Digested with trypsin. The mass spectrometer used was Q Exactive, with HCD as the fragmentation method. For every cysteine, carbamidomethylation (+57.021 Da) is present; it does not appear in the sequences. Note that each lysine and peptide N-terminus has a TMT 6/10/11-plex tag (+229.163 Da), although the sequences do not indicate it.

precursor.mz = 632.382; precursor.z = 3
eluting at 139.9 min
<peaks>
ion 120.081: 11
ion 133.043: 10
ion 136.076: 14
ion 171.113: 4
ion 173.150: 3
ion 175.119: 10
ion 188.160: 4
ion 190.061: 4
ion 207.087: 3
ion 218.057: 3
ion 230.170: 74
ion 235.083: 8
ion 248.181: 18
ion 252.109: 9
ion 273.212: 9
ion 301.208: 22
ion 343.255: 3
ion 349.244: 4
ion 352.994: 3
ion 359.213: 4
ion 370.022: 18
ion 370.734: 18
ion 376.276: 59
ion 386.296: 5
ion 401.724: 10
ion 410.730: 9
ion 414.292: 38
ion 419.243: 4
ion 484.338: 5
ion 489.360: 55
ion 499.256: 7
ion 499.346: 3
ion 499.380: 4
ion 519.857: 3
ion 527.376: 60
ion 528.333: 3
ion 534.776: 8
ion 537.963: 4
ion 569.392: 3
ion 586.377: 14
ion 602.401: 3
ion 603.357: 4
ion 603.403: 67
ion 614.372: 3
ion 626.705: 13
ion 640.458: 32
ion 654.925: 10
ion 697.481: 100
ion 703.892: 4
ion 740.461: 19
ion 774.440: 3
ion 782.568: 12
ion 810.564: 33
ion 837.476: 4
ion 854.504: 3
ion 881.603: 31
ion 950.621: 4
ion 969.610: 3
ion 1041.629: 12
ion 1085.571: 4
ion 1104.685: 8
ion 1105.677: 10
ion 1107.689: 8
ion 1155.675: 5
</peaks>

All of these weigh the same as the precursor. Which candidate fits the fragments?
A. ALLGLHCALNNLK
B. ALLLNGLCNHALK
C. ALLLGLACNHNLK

Answer: C

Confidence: 0.99
What each peak is: immonium C(cam) at 133.043 | int. LG at 171.113 | intact tag at 230.170 | int. NH at 252.109 | a1 at 273.212 | b1 at 301.208 | y4²⁺ at 370.734 | y1 at 376.276 | a2 at 386.296 | b2 at 414.292 | y5-NH3²⁺ at 419.243 | y2 at 489.360 | y6-NH3²⁺ at 499.256 | a3 at 499.380 | b3 at 527.376 | y7-NH3²⁺ at 534.776 | y3-NH3 at 586.377 | y3 at 603.403 | precursor-NH3³⁺ at 626.705 | b4 at 640.458 | b5 at 697.481 | b11²⁺ at 703.892 | y4 at 740.461 | a6 at 782.568 | b6 at 810.564 | y5-NH3 at 837.476 | y5 at 854.504 | b7 at 881.603 | b8 at 1041.629 | y7 at 1085.571 | b9 at 1155.675